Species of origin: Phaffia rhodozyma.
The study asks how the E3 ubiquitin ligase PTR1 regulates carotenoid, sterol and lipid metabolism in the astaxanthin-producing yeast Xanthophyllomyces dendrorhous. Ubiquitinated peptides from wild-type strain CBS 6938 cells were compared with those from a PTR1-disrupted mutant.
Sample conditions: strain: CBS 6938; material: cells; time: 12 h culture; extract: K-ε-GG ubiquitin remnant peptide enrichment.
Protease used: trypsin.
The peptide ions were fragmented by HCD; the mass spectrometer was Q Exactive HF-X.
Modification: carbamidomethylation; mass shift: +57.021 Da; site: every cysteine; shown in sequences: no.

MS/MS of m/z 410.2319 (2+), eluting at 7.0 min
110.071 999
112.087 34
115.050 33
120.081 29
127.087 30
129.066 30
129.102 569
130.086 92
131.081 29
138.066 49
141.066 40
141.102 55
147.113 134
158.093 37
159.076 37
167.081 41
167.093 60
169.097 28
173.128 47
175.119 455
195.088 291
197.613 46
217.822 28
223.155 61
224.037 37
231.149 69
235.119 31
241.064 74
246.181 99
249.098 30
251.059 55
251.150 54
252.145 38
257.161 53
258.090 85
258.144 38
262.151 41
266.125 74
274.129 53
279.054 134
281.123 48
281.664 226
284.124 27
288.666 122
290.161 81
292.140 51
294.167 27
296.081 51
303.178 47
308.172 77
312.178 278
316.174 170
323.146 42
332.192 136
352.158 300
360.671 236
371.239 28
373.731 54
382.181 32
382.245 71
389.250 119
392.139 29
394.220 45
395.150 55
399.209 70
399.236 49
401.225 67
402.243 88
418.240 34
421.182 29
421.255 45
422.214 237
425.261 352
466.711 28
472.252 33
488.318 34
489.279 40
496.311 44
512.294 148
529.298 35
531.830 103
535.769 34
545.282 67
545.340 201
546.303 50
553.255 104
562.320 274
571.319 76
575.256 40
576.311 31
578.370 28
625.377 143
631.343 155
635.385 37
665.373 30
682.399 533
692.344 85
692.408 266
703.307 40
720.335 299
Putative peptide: HGILHSR
ID confidence: 0.99
Elemental formula: C35H58N14O9
Share of listed intensity explained: 30%
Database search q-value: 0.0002
From protein: dolichyl-phosphate beta-glucosyltransferase (A0A0F7SKU9)
Protein's organism: Phaffia rhodozyma
Observed mass: 818.449 Da
Order not shown by the fragments: none
Assignments: 110.071 [imm. H]; 682.399 [y6]; 175.119 [y1]; 195.088 [b2]; 512.294 [y4]; 625.377 [y5]; 290.161 [b3-H2O]; 308.172 [b3]; 399.209 [y3]; 401.225 [parent-H2O++]; 167.093 [a2]; 421.255 [b4]; 262.151 [y2]; 158.093 [y1-NH3]; 112.087 [imm. R-NH3]; 382.181 [y3-NH3]; 665.373 [y6-NH3]